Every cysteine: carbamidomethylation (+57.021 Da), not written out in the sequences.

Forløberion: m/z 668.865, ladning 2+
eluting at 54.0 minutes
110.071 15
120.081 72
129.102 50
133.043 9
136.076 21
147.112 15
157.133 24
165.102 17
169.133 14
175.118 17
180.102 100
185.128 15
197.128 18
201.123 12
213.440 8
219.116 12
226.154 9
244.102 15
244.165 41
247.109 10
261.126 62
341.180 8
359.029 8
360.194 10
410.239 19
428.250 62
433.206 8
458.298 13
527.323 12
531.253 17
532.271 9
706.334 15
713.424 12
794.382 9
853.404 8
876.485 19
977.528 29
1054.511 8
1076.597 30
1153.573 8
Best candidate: IM[Oxidation]VTYSVVPSPK, 0.99
Mods: oxidation on M2 | Monoisotopic mass: 1335.7108 Da | Share of listed intensity explained: 47% | Cleavages seen: 8 of 11 | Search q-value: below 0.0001 | Source protein: Tubulin beta chain (DPMN_108111, A0A9D4K8G6) | Protein's organism: Dreissena polymorpha | Precursor neutral mass: 1335.715 Da | Stretches of unproven order: I1-M2, S6-V7, P9-S10
Fragment matches:
ion	m/z
y1-H2O	129.102
Y immonium	136.076
y1	147.112
b2-CH4SO	197.128
y2-H2O	226.154
y2	244.165
b2	261.126
b3	360.194
y4-H2O	410.239
y4	428.250
y5	527.323
y7	713.424
y8	876.485
y9	977.528
y10	1076.597

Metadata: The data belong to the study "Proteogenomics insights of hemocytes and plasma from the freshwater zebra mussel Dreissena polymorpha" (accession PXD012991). The sample is from Dreissena polymorpha. Proteogenomic study of zebra mussel hemolymph combining RNA-seq-derived protein databases with shotgun proteomics to discover immune proteins in hemocytes and plasma. Four hemolymph-derived protein samples were analysed. Proteins were cut into peptides with trypsin. MS instrument: Q Exactive.